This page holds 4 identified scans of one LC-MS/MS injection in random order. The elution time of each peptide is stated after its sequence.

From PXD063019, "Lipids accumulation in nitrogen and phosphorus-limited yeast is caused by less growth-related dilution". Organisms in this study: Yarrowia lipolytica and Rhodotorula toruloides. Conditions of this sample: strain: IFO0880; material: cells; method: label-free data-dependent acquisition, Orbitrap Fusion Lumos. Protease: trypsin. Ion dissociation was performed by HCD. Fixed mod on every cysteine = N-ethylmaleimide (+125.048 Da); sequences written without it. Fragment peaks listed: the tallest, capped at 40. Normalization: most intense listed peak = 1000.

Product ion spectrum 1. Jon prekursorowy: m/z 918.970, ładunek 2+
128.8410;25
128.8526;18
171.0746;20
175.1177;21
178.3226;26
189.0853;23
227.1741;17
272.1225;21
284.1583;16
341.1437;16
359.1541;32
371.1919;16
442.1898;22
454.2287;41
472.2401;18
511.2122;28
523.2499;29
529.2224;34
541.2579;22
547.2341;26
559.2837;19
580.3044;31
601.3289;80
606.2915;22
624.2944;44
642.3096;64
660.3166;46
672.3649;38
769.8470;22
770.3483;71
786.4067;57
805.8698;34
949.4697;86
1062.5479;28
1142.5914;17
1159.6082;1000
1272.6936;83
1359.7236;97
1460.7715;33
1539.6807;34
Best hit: TSTSTSLPIYNAPLSER, 0.99
Assignments: 171.07 (b2-H2O+), 175.12 (y1+), 189.09 (b2+), 272.12 (b3-H2O+), 359.15 (b4-H2O+), 547.23 (b6-H2O+), 559.28 (int(PIYNA)), 580.30 (y10++), 601.33 (y5+), 660.32 (b7-H2O+), 672.36 (y6+), 786.41 (y7+), 949.47 (y8+), 1062.55 (y9+), 1142.59 (y10-NH3+), 1159.61 (y10+), 1272.69 (y11+), 1359.72 (y12+), 1460.77 (y13+)
RT (min): 61.5

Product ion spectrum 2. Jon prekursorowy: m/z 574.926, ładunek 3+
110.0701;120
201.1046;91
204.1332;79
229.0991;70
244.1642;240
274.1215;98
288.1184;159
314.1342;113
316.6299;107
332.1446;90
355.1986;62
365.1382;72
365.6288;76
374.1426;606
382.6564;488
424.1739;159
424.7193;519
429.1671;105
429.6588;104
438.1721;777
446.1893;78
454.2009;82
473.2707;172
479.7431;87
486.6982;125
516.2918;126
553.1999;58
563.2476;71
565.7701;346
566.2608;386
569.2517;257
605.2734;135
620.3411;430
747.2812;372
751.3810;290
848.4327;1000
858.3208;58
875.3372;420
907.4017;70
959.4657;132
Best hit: HGHNEGDQPMFTQPK, 0.99
Assignments: 110.07 (imm H), 201.10 (int(PM-CO)), 229.10 (int(PM)), 244.16 (y2+), 288.12 (b5++), 314.13 (b3-H2O+), 316.63 (b6++), 332.14 (b3+), 355.20 (y3-NH3+), 365.14 (b7-H2O++), 365.63 (b7-NH3++), 374.14 (b7++), 424.72 (y7++), 429.66 (b8-NH3++), 438.17 (b8++), 446.19 (b4+), 473.27 (y4+), 479.74 (y8-H2O++), 486.70 (b9++), 565.77 (y10-H2O++), 566.26 (y10-NH3++), 569.25 (precursor-NH3+++), 605.27 (int(PMFTQ)), 620.34 (y5+), 747.28 (b7+), 751.38 (y6+), 848.43 (y7+), 875.34 (b8+), 959.47 (y8-NH3+)
RT (min): 25.7

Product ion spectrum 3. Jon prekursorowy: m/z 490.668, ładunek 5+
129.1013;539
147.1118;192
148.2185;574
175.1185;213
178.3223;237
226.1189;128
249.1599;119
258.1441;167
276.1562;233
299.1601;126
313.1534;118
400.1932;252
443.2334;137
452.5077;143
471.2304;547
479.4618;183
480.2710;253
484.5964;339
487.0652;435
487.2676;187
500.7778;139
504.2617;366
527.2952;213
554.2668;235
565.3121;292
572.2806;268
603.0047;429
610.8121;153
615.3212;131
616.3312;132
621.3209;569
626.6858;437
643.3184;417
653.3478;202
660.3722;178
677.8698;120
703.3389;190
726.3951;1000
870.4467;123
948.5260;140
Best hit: DRGAATALNKPPSRKPDAVVEEK, 0.99
Assignments: 129.10 (y1-H2O+), 147.11 (y1+), 258.14 (y2-H2O+), 276.16 (y2+), 313.15 (b7-H2O++), 400.19 (b4+), 443.23 (a5+), 471.23 (b5+), 484.60 (y13+++), 487.07 (precursor-H2O^5), 487.27 (precursor-NH3^5), 504.26 (y4+), 527.30 (y14+++), 554.27 (b6-H2O+), 565.31 (y15+++), 572.28 (b6+), 603.00 (y16+++), 615.32 (a7+), 616.33 (b18+++), 626.69 (y17+++), 643.32 (b7+), 660.37 (y18+++), 677.87 (y12++), 726.40 (y13++), 870.45 (b9+)
RT (min): 26.2

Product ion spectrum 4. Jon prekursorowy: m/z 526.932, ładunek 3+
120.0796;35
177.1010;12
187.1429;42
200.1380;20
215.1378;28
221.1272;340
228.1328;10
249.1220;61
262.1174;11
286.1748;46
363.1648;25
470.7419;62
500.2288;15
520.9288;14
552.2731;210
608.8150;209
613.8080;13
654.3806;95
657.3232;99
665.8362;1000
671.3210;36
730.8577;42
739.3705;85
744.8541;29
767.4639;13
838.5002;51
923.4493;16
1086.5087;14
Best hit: TFNLYANVRPCR, 0.99
Assignments: 120.08 (imm F), 200.14 (int(NL-CO)), 221.13 (a2+), 228.13 (int(NL)), 249.12 (b2+), 262.12 (int(FN)), 363.16 (b3+), 470.74 (y7++), 500.23 (y3+), 520.93 (precursor-H2O+++), 552.27 (y8++), 608.82 (y9++), 657.32 (y10-NH3++), 665.84 (y10++), 730.86 (y11-NH3++), 739.37 (y11++), 1086.51 (y8-NH3+)
RT (min): 58.9